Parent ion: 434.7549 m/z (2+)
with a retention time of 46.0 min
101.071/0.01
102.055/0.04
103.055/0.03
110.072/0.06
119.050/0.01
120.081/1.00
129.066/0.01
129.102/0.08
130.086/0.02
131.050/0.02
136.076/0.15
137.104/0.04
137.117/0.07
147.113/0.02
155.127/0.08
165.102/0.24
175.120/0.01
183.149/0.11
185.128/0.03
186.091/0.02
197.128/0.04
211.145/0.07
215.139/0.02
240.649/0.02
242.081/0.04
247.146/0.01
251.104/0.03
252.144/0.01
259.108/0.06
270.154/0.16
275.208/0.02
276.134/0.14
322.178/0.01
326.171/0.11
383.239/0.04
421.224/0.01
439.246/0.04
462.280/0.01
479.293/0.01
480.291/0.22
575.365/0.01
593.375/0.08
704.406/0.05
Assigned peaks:
101.071	imm Q
120.081	imm F
137.117	y(1)-H2O
155.127	y(1)
183.149	internal LP-CO
211.145	internal LP
240.649	y(4)^2
252.144	y(2)-H2O
259.108	b(2)-NH3
270.154	y(2)
276.134	b(2)
326.171	internal PLD
383.239	y(3)
462.280	y(4)-H2O
480.291	y(4)
575.365	y(5)-H2O
593.375	y(5)
704.406	y(6)-NH3
First choice: FQLPLDK(+8)
Probability: 0.99
Other possibilities: -
Theoretical neutral mass: 867.4946 Da | Precursor error: +0.8 ppm | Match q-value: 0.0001 | Source protein: Histone-lysine N-methyltransferase 2A (KMT2A, Q03164) | Location: 3543-3549 | Precursor neutral mass: 867.495 Da | Order not fixed by the main ion series: F1-Q2

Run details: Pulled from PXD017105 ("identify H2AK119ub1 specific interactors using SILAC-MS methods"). The sample comes from Homo sapiens. Sample conditions: strain: HEK293T; material: nuclear extract pull-down; extract: mononucleosome pull-down, in-gel digest; bait: H2AK119ub1 mononucleosome and unmodified H2A mononucleosome mixed. The protease here was trypsin. Instrument: Q Exactive, HCD.